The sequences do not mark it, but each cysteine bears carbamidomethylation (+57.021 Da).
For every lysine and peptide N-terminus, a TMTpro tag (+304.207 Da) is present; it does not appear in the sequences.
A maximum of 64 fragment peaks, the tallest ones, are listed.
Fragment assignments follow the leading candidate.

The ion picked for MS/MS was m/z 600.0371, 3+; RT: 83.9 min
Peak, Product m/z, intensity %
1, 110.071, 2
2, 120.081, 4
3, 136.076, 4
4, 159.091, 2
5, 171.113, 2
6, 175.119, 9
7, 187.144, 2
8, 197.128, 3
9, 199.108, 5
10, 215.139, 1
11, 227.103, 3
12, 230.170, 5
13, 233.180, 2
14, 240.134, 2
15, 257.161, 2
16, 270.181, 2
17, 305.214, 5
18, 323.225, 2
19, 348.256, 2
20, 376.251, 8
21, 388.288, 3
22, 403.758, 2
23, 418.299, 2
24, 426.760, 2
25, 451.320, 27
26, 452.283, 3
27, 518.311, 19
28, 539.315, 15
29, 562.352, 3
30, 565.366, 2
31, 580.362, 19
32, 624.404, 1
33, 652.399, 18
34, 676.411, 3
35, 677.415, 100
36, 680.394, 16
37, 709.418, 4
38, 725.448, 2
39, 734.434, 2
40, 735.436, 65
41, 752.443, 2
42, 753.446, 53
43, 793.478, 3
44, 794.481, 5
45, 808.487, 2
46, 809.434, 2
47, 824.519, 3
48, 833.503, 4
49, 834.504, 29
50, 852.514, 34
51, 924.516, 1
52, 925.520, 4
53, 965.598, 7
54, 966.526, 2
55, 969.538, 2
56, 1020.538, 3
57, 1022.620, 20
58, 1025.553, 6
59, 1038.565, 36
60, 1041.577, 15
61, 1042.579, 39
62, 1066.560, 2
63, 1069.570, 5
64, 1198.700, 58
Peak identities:
136.08,immonium Y
171.11,internal LG
187.14,internal LT-28
197.13,internal VP
199.11,internal PE-28
215.14,internal LT
227.10,internal PE
270.18,internal VLG
305.21,tag ion
348.26,a(1)
376.25,b(1)
451.32,y(1)
539.32,b(2)
562.35,y(2)-18
580.36,y(2)
624.40,a(3)
652.40,b(3)
677.42,y(3)
725.45,a(4)
735.44,b(4)-18
753.45,b(4)
824.52,a(5)
833.50,y(5)
834.50,b(5)-18
852.51,b(5)
965.60,b(6)
1022.62,b(7)
Peptide candidates:
* AYLTVLGVPEK [99%]
Chemical formula: C72[13C]14H142N14[15N]4O22
Bond coverage: 10 of 10
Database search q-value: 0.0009
Protein's organism: Rattus norvegicus
Precursor neutral mass: 1797.089 Da
Stretches of unproven order: none

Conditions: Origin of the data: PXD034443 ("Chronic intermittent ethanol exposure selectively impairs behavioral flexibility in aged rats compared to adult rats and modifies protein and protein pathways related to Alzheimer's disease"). This sample is of Rattus norvegicus origin. Protease: trypsin. Data acquired on Q Exactive HF.